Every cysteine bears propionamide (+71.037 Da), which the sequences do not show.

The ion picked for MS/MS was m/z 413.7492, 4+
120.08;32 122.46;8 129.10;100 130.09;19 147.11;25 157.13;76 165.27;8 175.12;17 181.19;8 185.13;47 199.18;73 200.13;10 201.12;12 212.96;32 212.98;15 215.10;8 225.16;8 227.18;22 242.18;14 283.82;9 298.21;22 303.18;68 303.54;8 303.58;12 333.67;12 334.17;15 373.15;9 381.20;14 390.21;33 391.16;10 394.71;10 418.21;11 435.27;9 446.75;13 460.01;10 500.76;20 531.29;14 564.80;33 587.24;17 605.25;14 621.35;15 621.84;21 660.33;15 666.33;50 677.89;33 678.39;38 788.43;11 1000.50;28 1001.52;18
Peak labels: a2 157.13; y1 175.12; b2 185.13; b3 298.21; y2 303.18; y8+++ 334.17; y6++ 394.71; y3 418.21; y8++ 500.76; y4 531.29; y9++ 564.80; y10++ 621.35; y10++ isotope 621.84; y5 660.33; y11++ 677.89; y11++ isotope 678.39; y6 788.43; y8 1000.50
Putative IDs: {"IALLLKPDKEIDQR": "firm"}
Modifications: none
Error: +0.5 ppm
Share of listed intensity explained: 44%
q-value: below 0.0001
Protein match: Retinol-binding protein 5 (RBP5, P82708)
Precursor neutral mass: 1650.968 Da

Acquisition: Derived from Bos taurus. Recorded for this sample: strain: German Holstein; material: kidney cortex and medulla; medium: total mixed ration, 15% crude protein. Cleavage enzyme: trypsin. Recorded on Q Exactive HF.